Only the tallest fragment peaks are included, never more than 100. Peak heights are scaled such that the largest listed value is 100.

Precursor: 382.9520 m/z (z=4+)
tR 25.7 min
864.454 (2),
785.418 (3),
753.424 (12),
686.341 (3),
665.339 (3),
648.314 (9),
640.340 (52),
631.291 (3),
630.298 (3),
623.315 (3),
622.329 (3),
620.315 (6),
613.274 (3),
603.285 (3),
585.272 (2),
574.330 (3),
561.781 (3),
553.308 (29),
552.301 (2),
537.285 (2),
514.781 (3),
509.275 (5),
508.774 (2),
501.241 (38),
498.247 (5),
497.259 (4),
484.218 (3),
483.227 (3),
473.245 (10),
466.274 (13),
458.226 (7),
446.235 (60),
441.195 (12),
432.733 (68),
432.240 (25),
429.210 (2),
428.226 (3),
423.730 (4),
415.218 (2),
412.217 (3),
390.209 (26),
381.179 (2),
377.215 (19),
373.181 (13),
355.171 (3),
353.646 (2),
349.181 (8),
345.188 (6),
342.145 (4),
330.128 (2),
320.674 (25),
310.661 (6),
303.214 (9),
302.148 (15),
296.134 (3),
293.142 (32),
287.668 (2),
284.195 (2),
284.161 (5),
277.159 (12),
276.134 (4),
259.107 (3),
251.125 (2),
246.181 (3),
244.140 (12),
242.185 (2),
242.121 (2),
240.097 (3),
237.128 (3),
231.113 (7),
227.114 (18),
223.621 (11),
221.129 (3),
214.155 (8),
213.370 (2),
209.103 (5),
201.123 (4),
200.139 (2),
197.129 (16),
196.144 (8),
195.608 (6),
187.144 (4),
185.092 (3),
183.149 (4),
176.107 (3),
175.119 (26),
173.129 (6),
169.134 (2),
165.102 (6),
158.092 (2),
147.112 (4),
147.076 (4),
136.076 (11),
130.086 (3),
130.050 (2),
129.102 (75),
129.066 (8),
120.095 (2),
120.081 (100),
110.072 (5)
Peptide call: SREQFQLSSYKR
Confidence: 99%
Calculated monoisotopic mass: 1527.7794 Da
Precursor mass error: -0.3 ppm
Intensity explained: 55%
Backbone bonds with an ion: 10 of 11
From protein: Small ribosomal subunit protein uS10 (rpsJ, A0A1H4N9Q5)
Location: 60-71
Precursor neutral mass: 1527.779 Da
Stretches of unproven order: S1-R2
Identified fragments: y1 175.119; y2 303.214; y3 466.274; y4 553.308; y4 2+ 277.159; y5 640.340; y5 2+ 320.674; y6 753.424; y6 2+ 377.215; y8 2+ 514.781; b2 244.140; b3 373.181; b4 501.241; b4 2+ 251.125; b5 648.314; y1-NH3 158.092; y5-H2O 622.329; y5-NH3 623.315; y7-NH3 864.454; y7-H2O 2+ 432.240; y7-NH3 2+ 432.733; b2-NH3 227.114; b3-H2O 355.171; b4-H2O 483.227; b4-NH3 484.218; b4-H2O 2+ 242.121; b5-H2O 630.298; a3 345.188; a4 473.245; a5 620.315; int(LS-CO) 173.129; int(LS) 201.123; int(QF) 276.134; immonium F 120.081; immonium Y 136.076

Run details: The origin of the sample is Maribacter sp. MAR_2009_72. Sample details: strain: MAR_2009_72 (DSM 29384); material: cells; medium: HaHa_100V with 0.3 g/L casamino acids; treatment: galactose; dose: 2 g/L; time: harvest at OD600 0.25. Protease used: trypsin. Tandem mass spectra were obtained on Q Exactive HF by means of HCD fragmentation.